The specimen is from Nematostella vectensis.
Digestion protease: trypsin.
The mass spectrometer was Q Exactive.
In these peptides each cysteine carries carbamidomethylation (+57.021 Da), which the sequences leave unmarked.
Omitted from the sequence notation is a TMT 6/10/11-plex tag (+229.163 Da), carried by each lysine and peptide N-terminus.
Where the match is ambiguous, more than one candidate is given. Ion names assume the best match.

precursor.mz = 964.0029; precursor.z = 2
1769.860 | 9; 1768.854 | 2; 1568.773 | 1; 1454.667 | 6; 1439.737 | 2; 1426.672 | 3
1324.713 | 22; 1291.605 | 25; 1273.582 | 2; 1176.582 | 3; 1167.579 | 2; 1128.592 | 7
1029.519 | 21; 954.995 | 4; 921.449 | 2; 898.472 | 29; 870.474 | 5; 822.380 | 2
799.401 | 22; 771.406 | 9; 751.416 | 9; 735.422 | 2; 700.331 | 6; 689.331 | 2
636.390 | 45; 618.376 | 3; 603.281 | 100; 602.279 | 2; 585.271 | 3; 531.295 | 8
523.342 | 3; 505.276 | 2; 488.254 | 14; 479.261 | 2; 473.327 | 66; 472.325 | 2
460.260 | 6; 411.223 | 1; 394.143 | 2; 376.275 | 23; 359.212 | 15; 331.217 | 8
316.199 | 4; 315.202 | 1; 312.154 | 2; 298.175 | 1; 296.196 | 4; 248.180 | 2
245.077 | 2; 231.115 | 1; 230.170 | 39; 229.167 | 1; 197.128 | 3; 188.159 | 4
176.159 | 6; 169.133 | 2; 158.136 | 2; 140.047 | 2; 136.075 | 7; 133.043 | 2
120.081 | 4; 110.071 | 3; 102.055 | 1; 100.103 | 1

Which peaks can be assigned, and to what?
imm E	102.055
imm F	120.081
imm Y	136.075
PV-CO internal	169.133
PV internal	197.128
cleaved tag	230.170
VM internal	231.115
ED internal	245.077
PVV internal	296.196
DPV internal	312.154
a1	331.217
b1	359.212
y1	376.275
MFD internal	394.143
DPVV internal	411.223
a2	460.260
y2	473.327
b2	488.254
b3-H2O	585.271
b3	603.281
y3-H2O	618.376
y3	636.390
PVVMFD internal	689.331
b4	700.331
y4	751.416
a5	771.406
b5	799.401
a6	870.474
b6	898.472
precursor-H2O++	954.995
b7	1029.519
y7	1128.592
b8	1176.582
b9	1291.605
y9	1324.713
a10	1426.672
y10	1439.737
b10	1454.667
y11	1568.773

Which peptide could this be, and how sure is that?
EEDPVVMFDYPK
Reliability: 0.99

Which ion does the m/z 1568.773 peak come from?
For m/z 1568.773, the assignment is y11: the last 11 residues (EDPVVMFDYPK), charge 1+.